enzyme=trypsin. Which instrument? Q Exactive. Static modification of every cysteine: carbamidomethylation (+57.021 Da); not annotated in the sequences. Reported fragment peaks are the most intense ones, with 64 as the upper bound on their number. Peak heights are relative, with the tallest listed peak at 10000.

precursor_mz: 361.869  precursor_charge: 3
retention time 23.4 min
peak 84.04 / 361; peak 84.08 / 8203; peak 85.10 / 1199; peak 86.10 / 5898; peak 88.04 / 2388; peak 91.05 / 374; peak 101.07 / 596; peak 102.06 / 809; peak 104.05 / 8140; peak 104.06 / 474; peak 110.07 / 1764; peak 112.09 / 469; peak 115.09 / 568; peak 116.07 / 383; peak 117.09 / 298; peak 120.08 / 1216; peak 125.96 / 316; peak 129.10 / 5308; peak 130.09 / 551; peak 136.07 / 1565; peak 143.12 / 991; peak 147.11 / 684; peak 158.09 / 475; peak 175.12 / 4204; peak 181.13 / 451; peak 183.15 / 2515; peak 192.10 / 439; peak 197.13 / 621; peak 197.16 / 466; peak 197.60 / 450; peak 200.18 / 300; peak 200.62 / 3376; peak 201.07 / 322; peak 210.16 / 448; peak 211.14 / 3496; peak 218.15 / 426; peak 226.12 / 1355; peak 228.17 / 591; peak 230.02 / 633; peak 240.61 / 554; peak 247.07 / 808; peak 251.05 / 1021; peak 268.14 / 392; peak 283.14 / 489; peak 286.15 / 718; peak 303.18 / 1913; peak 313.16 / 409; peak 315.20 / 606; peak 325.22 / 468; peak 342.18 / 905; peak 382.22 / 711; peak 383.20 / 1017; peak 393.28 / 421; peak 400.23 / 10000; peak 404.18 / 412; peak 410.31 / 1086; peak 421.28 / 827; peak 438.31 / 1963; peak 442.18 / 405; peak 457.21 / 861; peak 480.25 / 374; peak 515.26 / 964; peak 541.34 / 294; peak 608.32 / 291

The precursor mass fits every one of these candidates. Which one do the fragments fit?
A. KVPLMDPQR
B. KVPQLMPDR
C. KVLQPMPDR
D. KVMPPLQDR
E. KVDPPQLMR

Candidate A. Per candidate, the matched b and y ions number 8 for A, 3 for B, 2 for C, 2 for D and 2 for E.

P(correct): 0.99
Fragment assignments: imm. Q-17 (84.04), imm. K-17 (84.08), imm. L/I (86.10), imm. D (88.04), imm. Q (101.07), imm. M (104.05), imm. R-17 (112.09), y1-17 (158.09), y1 (175.12), y3-17^2 (192.10), int(VP) (197.13), a2 (200.18), y3^2 (200.62), b2-18 (210.16), b2-17 (211.14), int(PQ) (226.12), b2 (228.17), int(MD) (247.07), y2-17 (286.15), y2 (303.18), b3 (325.22), int(PLM) (342.18), y3-18 (382.22), y3-17 (383.20), y3 (400.23), a4 (410.31), b4-17 (421.28), b4 (438.31), int(PLMD) (457.21), y4 (515.26)